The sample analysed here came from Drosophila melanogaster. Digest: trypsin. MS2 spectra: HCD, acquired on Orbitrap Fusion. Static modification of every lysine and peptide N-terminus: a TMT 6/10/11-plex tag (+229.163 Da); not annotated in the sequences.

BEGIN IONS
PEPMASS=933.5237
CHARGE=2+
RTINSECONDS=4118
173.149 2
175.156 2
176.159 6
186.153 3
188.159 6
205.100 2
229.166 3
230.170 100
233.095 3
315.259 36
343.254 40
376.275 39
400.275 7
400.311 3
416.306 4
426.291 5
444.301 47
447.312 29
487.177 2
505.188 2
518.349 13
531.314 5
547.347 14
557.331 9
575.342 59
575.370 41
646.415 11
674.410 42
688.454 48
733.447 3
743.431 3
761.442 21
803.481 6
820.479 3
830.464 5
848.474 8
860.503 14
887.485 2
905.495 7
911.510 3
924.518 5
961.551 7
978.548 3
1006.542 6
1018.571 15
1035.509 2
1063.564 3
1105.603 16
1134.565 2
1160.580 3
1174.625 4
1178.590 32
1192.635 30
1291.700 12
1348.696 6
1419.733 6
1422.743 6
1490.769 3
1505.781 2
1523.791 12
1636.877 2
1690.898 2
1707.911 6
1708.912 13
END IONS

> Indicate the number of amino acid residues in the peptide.
15 residues long.

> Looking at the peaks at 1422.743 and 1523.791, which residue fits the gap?
The difference is 101.048, which corresponds to threonine (T), residue mass 101.048.

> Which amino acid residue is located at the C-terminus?
K = lysine.

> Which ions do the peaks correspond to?
230.17  intact tag
575.34  b3
688.45  y5
444.30  b2
674.41  b4
575.37  y4
343.25  b1
376.28  y1
315.26  a1
1178.59  b10
1192.64  y11
447.31  y2
761.44  b5
1105.60  y10
1018.57  y9
547.35  a3
860.50  y7
518.35  y3
1523.79  y14
646.42  a4
557.33  b3-H2O
848.47  b6
905.50  b7
961.55  y8
803.48  y6
1419.73  b13
1348.70  b12
1006.54  b8
1422.74  y13
924.52  parent-H2O²⁺
426.29  b2-H2O
830.46  b6-H2O
416.31  a2
1174.63  y11-H2O
820.48  a6
743.43  b5-H2O
1490.77  b14
978.55  a8
233.10  int(TM)
1063.56  b9
733.45  a5
1160.58  b10-H2O
887.49  b7-H2O
1505.78  y14-H2O
205.10  int(TM-CO)

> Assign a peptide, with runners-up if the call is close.
ITMVSSGTGDIGAAK
Certainty: 99%
Other possibilities: none

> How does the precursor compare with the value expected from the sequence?
Compared with the calculated m/z (933.5240), the error amounts to -0.3 ppm.

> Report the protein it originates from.
Flotillin-1 (Flo1, O61491), residues 381 to 395.

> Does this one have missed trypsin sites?
Count: 0.

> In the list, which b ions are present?
b1, b2, b3, b4, b5, b6, b7, b8, b9, b10, b12, b13 and b14.